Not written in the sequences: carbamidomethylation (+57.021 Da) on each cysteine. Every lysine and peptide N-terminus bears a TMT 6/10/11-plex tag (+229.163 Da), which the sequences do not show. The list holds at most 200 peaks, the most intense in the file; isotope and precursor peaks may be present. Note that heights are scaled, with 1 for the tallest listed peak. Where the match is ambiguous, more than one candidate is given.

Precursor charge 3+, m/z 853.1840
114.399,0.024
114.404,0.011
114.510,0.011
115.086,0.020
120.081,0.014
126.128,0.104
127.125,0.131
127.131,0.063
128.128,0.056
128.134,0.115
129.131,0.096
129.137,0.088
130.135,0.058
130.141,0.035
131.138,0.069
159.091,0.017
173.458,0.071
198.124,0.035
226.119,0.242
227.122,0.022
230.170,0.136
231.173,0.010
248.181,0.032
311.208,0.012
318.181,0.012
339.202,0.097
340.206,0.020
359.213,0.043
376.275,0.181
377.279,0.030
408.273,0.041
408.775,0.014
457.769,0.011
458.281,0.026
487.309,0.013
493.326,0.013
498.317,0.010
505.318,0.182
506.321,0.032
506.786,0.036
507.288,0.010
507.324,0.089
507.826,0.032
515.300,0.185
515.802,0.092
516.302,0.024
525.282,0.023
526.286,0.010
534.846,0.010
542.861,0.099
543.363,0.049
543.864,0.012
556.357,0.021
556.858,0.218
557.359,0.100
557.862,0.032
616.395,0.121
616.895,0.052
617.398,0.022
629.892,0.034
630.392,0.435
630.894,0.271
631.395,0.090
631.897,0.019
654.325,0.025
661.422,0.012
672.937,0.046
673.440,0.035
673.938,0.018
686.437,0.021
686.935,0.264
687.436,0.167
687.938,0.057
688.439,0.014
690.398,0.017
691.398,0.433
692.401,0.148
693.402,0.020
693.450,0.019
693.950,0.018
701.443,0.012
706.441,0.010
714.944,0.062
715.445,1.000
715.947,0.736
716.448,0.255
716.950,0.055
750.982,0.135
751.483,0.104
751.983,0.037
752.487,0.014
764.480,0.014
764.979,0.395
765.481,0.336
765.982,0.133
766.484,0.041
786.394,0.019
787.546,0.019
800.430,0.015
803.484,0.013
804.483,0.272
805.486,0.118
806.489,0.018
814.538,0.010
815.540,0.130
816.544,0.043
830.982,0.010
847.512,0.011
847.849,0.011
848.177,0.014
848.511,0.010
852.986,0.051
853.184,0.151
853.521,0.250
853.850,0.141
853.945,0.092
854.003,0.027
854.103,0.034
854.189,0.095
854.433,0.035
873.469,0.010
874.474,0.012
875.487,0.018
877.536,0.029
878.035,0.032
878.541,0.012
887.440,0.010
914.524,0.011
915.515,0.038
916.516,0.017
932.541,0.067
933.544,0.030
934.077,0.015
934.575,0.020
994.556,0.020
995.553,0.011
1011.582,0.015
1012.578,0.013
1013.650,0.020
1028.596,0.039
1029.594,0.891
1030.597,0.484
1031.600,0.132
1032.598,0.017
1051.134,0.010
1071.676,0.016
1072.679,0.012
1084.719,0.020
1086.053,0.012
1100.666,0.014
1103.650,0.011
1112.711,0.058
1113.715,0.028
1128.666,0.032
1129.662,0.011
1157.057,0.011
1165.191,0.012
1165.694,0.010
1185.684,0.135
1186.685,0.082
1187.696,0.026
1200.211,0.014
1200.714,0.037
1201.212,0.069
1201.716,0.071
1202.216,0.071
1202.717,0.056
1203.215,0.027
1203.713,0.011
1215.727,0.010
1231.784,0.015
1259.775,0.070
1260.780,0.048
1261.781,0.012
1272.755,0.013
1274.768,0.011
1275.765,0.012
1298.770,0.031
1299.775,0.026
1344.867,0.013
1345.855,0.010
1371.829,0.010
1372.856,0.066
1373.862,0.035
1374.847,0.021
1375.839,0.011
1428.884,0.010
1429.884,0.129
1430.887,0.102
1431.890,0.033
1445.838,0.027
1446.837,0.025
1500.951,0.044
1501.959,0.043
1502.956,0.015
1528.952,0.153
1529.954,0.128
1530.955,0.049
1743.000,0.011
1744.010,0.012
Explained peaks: y1 +K 376.275 | y2 +E 505.318 | y3 +W 691.398 | y4 +I 804.483 | y5 +Q 932.541 | y6 +P 1029.594 | y6^2+ 515.300 | y7 +V 1128.666 | y8 +G 1185.684 | y9 +I 1298.770 | y10 +F 1445.838 | y13 +PTV 1743.000 | b1 +E 359.213 | b2 +V 458.281 | b3 +K 815.540 | b3^2+ 408.273 | b5^2+ +PT 507.324 | b6 +V 1112.711 | b6^2+ 556.858 | b7 +F 1259.775 | b7^2+ 630.392 | b8 +I 1372.856 | b8^2+ 686.935 | b9 +G 1429.884 | b9^2+ 715.445 | b10 +V 1528.952 | b10^2+ 764.979 | b12^2+ +PQ 877.536 | b13^2+ +I 934.077 | y2-H2O 487.309 | y5-H2O 914.524 | y5-NH3 915.515 | y5-H2O^2+ 457.769 | y6-H2O 1011.582 | y6-NH3^2+ 506.786 | b5-H2O^2+ 498.317 | b9-H2O^2+ 706.441 | a3 787.546 | a6 1084.719 | a7 1231.784 | a8 1344.867 | a10 1500.951 | prec-NH3^3+ 847.512 | prec^3+ 853.184 | int PQ-CO 198.124 | int PQ 226.119 | int FIG 318.181 | int PQI 339.202 | int PQIW 525.282 | int PQIWE 654.325 | immonium F 120.081 | immonium W 159.091 | whole tag 230.170 | tag reporter 126.128 | tag reporter 127.125 | tag reporter 127.131 | tag reporter 128.128 | tag reporter 128.134 | tag reporter 129.131 | tag reporter 129.137 | tag reporter 130.135 | tag reporter 130.141 | tag reporter 131.138 | int PQ iso1 227.122 | whole tag iso1 231.173 | int PQI iso1 340.206 | y1 iso1 377.279 | b3^2+ iso1 408.775 | y2 iso1 506.321 | y6-NH3^2+ iso1 507.288 | b5^2+ iso1 507.826 | y6^2+ iso1 515.802 | y6^2+ iso2 516.302 | int PQIW iso1 526.286 | b6^2+ iso1 557.359 | b6^2+ iso2 557.862 | b7^2+ iso1 630.894 | b7^2+ iso2 631.395 | b7^2+ iso3 631.897 | b8^2+ iso1 687.436 | b8^2+ iso2 687.938 | b8^2+ iso3 688.439 | y3 iso1 692.401 | y3 iso2 693.402 | b9^2+ iso1 715.947 | b9^2+ iso2 716.448 | b9^2+ iso3 716.950 | b10^2+ iso1 765.481 | b10^2+ iso2 765.982 | b10^2+ iso3 766.484 | y4 iso1 805.486 | y4 iso2 806.489 | b3 iso1 816.544 | prec-NH3^3+ iso1 847.849 | prec-NH3^3+ iso2 848.177 | prec-NH3^3+ iso3 848.511 | prec^3+ iso1 853.521 | prec^3+ iso2 853.850 | b12^2+ iso1 878.035 | b12^2+ iso2 878.541 | y5-NH3 iso1 916.516 | y5 iso1 933.544 | b13^2+ iso1 934.575 | y6-H2O iso1 1012.578 | y6 iso1 1030.597 | y6 iso2 1031.600 | y6 iso3 1032.598 | b6 iso1 1113.715 | y7 iso1 1129.662 | y8 iso1 1186.685 | y8 iso2 1187.696 | b7 iso1 1260.780 | b7 iso2 1261.781 | y9 iso1 1299.775 | b8 iso1 1373.862 | b9 iso1 1430.887 | b9 iso2 1431.890 | y10 iso1 1446.837 | a10 iso1 1501.959 | a10 iso2 1502.956 | b10 iso1 1529.954 | b10 iso2 1530.955 | y13 iso1 1744.010
Leading candidate: EVKPTVFIGVPQIWEK
Probability: 99%
Other possibilities: none
Elemental formula: C114[13C]12H200N23[15N]3O29; Theoretical neutral mass: 2556.5288 Da; Precursor error: +0.5 ppm; Intensity explained: 84%; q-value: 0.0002; From protein: Long-chain-fatty-acid--CoA ligase ACSBG2 (ACSBG2, Q5FVE4); Protein's organism: Homo sapiens; Observed mass: 2556.530 Da; Residues whose order the peaks leave open: P4-T5

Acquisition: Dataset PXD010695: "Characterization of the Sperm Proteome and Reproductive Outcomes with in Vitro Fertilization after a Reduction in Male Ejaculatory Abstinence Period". Sample: Homo sapiens. Sample conditions: material: sperm from semen; clinical group: normal. Digestion: trypsin. Spectra from Orbitrap Fusion, fragmentation method HCD.